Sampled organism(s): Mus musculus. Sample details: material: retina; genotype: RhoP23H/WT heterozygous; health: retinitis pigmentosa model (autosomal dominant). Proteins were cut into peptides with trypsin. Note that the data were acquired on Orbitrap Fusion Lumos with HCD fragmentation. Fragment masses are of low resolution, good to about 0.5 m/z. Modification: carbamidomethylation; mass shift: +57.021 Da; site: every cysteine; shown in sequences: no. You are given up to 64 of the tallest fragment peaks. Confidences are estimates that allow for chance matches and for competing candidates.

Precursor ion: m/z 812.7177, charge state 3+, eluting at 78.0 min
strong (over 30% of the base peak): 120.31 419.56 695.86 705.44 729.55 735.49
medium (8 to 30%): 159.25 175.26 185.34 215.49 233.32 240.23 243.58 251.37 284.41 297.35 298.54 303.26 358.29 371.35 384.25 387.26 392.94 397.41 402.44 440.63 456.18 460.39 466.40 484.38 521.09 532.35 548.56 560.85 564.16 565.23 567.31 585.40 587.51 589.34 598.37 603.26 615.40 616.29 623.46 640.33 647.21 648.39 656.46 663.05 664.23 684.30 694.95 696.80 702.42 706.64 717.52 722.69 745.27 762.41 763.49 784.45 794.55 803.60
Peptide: CPLLTAQFLEQSEDVGNDPFR (confidence 99%)
Modified residues: only the fixed ones
Monoisotopic mass: 2435.1427 Da
Mass error: -4.7 ppm
Matched intensity: 26%
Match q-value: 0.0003
Source protein: Glomulin (Glmn, Q8BZM1)
Position in protein: 217-237
Species: Mus musculus
Precursor neutral mass: 2435.131 Da
Peak labels: 175.26 = y1+; 648.39 = y5+; 705.44 = y6+; 371.35 = b3+; 484.38 = b4+; 585.40 = b5+; 656.46 = b6+; 784.45 = b7+; 587.51 = b10++; 694.95 = b12++; 120.31 = imm(F); 706.64 = y6+ isotope